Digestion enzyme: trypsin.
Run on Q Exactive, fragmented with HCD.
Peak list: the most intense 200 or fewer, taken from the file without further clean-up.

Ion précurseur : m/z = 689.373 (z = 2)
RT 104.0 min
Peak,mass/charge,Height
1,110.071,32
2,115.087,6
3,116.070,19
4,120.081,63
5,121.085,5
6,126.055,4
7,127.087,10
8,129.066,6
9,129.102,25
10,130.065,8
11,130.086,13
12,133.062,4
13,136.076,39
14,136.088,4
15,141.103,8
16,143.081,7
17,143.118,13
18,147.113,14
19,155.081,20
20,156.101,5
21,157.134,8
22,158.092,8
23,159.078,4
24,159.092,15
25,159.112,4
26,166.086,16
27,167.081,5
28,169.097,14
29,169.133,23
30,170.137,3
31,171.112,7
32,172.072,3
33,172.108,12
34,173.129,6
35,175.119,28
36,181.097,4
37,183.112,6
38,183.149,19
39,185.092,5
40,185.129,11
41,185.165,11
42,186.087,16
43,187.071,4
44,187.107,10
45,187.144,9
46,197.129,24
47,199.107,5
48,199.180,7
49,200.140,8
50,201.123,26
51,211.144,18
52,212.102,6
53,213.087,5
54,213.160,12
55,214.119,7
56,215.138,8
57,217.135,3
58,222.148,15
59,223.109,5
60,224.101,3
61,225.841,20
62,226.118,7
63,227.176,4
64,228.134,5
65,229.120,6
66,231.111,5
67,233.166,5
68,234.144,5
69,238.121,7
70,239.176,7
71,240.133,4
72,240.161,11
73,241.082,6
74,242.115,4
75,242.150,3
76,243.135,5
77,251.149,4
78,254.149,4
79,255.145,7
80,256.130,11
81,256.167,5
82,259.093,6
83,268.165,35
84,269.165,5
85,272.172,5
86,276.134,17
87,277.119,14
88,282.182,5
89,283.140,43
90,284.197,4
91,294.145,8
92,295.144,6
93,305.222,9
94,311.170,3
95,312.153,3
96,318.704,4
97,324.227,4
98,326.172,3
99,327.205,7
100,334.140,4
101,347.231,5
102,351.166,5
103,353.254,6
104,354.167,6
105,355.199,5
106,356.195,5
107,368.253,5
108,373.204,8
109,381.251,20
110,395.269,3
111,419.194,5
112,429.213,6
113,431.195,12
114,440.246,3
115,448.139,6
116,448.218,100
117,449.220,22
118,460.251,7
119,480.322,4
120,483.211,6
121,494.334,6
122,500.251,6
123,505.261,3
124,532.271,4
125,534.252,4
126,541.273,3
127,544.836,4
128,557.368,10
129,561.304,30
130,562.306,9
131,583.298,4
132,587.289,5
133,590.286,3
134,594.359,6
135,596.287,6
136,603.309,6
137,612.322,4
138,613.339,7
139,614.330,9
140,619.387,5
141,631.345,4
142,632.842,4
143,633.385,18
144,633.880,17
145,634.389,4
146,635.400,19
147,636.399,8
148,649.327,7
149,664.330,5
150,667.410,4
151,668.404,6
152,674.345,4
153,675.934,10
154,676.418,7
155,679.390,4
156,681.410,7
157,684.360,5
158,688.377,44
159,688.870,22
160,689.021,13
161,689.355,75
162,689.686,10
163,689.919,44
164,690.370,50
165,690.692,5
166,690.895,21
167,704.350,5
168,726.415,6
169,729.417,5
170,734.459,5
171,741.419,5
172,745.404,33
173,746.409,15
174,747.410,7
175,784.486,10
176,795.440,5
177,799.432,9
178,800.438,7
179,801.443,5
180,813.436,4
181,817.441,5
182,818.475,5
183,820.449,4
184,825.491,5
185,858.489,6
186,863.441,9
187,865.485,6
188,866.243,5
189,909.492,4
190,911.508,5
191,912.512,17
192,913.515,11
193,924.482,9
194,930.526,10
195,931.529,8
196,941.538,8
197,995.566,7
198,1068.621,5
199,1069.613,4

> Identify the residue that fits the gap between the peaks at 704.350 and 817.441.
The gap amounts to 113.091; the matching residue is leucine or isoleucine (L/I) at residue mass 113.084.

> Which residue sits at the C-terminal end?
That is phenylalanine (F).

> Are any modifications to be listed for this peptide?
None to report.

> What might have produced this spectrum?
* VSSYPVALIPGQF (confidence 0.99)

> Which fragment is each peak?
120.08: immonium F
121.09: immonium F M+1
136.08: immonium Y
159.11: a(2)
166.09: y(1)
169.10: b(2)-H2O
187.11: b(2)
256.13: b(3)-H2O
268.17: internal PVA
276.13: y(2)-H2O
277.12: y(2)-NH3
283.14: internal PGQ
284.20: internal VAL
294.15: y(2)
324.23: internal LIP
334.14: y(3)-NH3
351.17: y(3)
381.25: internal PVAL
419.19: b(4)-H2O
431.20: y(4)-NH3
448.22: y(4)
449.22: y(4) M+1
494.33: internal PVALI
534.25: b(5)
561.30: y(5)
562.31: y(5) M+1
704.35: b(7)
799.43: b(8)-H2O
800.44: b(8)-H2O M+1
801.44: b(8)-H2O M+2
817.44: b(8)
912.51: b(9)-H2O
913.52: b(9)-H2O M+1
930.53: b(9)
931.53: b(9) M+1
941.54: y(9)

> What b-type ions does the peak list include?
b2, b5, b7, b8 and b9.

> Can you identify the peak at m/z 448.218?
Ion: y(4). m/z: 448.218. Corresponds to the last 4 residues (PGQF), charge 1+.